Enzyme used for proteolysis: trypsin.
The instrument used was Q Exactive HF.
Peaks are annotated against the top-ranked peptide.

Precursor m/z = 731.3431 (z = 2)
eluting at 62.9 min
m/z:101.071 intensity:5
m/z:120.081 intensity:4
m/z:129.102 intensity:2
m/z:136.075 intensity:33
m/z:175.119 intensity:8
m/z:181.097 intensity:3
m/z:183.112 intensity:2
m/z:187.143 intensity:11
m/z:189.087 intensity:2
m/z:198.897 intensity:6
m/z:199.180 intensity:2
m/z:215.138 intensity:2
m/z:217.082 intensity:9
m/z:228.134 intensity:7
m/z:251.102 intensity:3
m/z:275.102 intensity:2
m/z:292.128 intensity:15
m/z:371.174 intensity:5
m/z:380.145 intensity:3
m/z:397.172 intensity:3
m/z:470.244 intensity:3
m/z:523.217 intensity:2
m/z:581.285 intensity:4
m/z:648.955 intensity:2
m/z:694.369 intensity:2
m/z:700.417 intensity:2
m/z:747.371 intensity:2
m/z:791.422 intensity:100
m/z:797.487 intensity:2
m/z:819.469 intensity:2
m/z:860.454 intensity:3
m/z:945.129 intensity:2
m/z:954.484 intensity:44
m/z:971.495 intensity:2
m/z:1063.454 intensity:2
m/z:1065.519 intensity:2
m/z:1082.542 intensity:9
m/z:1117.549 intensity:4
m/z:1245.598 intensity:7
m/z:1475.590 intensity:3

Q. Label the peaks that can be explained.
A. 791.422 = y6 | 954.484 = y7 | 136.075 = Imm-Y | 292.128 = int. YQ | 1082.542 = y8 | 217.082 = b2 | 175.119 = y1 | 1245.598 = y9 | 371.174 = int. PLC[Carbamidomethyl] | 101.071 = Imm-Q | 120.081 = Imm-F | 581.285 = y4 | 380.145 = b3 | 470.244 = int. PLC[Carbamidomethyl]V | 1065.519 = y8-NH3 | 694.369 = y5 | 189.087 = a2

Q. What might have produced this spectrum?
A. TDYQYPLC[Carbamidomethyl]VFR - 99%

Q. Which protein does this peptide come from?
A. (Dihydro)ceramide Synthase (LAG1) (A0A3Q0KKF1), residues 182 to 192 (shared; other genes: 2).

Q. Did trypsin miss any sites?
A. Count: 0.

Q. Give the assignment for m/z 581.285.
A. m/z 581.285 is identified as y4, representing the last 4 residues (CVFR), charge 1+.

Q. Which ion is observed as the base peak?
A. What appears at m/z 791.422 is y6, namely the last 6 residues (PLCVFR), charge 1+.